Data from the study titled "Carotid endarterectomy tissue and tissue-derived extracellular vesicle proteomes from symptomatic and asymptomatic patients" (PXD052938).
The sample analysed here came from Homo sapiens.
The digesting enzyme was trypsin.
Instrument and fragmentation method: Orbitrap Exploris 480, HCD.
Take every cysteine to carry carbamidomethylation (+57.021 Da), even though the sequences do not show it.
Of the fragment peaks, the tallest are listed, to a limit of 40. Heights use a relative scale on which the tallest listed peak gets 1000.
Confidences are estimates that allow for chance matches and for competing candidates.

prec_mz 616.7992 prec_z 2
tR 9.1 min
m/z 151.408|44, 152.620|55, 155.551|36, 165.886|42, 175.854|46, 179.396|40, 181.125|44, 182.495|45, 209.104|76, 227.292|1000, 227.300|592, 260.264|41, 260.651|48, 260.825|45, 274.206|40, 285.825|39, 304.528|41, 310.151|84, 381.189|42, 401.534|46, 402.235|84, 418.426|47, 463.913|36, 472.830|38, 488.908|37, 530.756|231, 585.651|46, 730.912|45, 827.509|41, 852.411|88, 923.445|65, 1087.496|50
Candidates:
  TAHAEGYTPSAK (85%)
Mods: none
Formula: C53H81N15O19
Monoisotopic mass: 1231.5833 Da
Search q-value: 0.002
Precursor neutral mass: 1231.584 Da
Residues the ladder does not order: T1-A2, E5-T8, P9-K12
Assigned peaks: 402.235 y4+; 852.411 y8+; 923.445 y9+ +A; 530.756 y10++ +H; 310.151 b3+ +TAH; 381.189 b4+ +A